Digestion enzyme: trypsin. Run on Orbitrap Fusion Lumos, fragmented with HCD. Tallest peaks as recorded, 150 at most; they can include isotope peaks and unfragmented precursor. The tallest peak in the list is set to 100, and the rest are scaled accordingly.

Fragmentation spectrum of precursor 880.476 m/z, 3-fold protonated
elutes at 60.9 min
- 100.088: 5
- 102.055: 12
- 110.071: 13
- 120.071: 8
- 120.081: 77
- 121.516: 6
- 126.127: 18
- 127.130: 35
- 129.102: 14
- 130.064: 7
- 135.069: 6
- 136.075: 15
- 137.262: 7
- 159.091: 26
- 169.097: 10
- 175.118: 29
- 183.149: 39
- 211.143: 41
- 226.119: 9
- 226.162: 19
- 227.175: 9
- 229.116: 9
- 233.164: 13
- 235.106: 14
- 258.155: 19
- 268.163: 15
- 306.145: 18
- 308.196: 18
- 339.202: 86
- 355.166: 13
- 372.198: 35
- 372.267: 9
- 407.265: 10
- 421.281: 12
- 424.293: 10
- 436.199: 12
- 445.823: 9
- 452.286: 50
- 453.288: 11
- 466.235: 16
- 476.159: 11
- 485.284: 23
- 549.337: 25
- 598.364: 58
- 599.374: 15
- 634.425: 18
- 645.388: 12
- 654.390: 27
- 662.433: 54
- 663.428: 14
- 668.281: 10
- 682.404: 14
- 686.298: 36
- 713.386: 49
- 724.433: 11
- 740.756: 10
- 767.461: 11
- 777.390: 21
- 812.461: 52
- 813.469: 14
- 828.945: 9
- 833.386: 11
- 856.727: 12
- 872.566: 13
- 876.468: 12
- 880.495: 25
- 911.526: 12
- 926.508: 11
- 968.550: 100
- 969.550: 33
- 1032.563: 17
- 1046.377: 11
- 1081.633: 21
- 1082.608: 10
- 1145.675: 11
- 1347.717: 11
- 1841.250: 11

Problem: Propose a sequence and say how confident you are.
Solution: PLPLQLPIGSESDFIGVVDLINM[+15.9949]R (prob. 0.99)

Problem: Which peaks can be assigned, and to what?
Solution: {"175.12": "y1", "436.20": "y3", "777.39": "y6", "876.47": "y7", "1032.56": "y9", "211.14": "b2", "308.20": "b3", "421.28": "b4", "549.34": "b5", "662.43": "b6", "872.57": "b8", "1145.68": "b11", "1347.72": "b13", "258.16": "y2-CH4SO", "372.20": "y3-CH4SO", "485.28": "y4-CH4SO", "598.36": "y5-CH4SO", "812.46": "y7-CH4SO", "911.53": "y8-CH4SO", "968.55": "y9-CH4SO", "1081.63": "y10-CH4SO", "645.39": "b6-NH3", "183.15": "a2", "634.43": "a6", "339.20": "int. PLQ", "452.29": "int. LPLQ", "102.06": "immonium E", "120.08": "immonium F", "453.29": "int. LPLQ M+1", "813.47": "y7-CH4SO M+1", "969.55": "y9-CH4SO M+1"}

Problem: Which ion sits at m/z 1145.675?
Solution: m/z 1145.675 is assigned as b11, that is, the first 11 residues (PLPLQLPIGSE), charge 1+.

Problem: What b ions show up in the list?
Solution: b2, b3, b4, b5, b6, b8, b11 and b13.

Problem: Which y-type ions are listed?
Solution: y1, y3, y6, y7 and y9.